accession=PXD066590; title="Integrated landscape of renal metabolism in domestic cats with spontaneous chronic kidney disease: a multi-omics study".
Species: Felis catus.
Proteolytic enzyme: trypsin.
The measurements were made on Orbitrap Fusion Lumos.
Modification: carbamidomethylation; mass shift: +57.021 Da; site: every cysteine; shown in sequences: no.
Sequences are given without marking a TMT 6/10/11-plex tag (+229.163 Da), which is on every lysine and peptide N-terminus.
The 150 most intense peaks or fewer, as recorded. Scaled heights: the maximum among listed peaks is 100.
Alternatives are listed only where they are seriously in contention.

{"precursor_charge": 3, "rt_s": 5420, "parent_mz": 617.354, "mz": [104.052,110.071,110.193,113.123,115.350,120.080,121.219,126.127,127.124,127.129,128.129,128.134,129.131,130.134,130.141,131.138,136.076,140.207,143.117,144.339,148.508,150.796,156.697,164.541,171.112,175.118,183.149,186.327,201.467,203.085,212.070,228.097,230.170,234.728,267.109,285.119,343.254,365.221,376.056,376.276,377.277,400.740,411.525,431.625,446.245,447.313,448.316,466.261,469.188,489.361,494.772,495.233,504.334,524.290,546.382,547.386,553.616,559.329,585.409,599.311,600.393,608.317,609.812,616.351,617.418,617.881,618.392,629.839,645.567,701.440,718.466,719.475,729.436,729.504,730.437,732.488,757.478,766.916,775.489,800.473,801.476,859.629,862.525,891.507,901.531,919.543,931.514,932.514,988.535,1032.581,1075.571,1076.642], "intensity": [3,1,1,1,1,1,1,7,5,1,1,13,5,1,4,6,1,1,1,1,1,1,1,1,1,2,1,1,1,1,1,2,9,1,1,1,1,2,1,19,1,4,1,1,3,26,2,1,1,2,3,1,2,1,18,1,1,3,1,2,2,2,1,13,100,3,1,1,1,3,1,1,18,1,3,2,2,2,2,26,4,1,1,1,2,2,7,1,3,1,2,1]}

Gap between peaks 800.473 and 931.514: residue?
The interval measures 131.041 and matches methionine (M), residue mass 131.040.

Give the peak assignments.
y1 +K (376.276); y2 +A (447.313); y3 +V (546.382); y5 +TA (718.466); y6 +G (775.489); y7 +S (862.525); y8 +G (919.543); b2 +SE (446.245); b3 +I (559.329); b5 +GI (729.436); b6 +A (800.473); b7 +M (931.514); b8 +G (988.535); b9 +S (1075.571); y4-NH3 (600.393); y5-NH3 (701.440); y6-H2O (757.478); y8-H2O (901.531); y9-H2O (1032.581); int IG-CO (143.117); int IG (171.112); int AM (203.085); imm M (104.052); cleaved tag (230.170); reporter ion (126.127); reporter ion (127.124); reporter ion (127.129); reporter ion (128.129); reporter ion (128.134); reporter ion (129.131); reporter ion (130.134); reporter ion (130.141); reporter ion (131.138); y1 M+1 (377.277); y2 M+1 (448.316); y3 M+1 (547.386); y5 M+1 (719.475); b5 M+1 (730.437); b6 M+1 (801.476); b7 M+1 (932.514)

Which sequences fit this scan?
SEIGIAMGSGTAVAK (0.99)

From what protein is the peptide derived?
Sarcoplasmic/endoplasmic reticulum calcium ATPase 2 (ATP2A2, Q00779), residues 713 to 727.

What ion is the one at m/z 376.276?
m/z 376.276 is identified as y1, representing the last residue (K), charge 1+.

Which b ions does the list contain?
b2, b3, b5, b6, b7, b8 and b9.

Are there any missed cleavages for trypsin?
None were missed.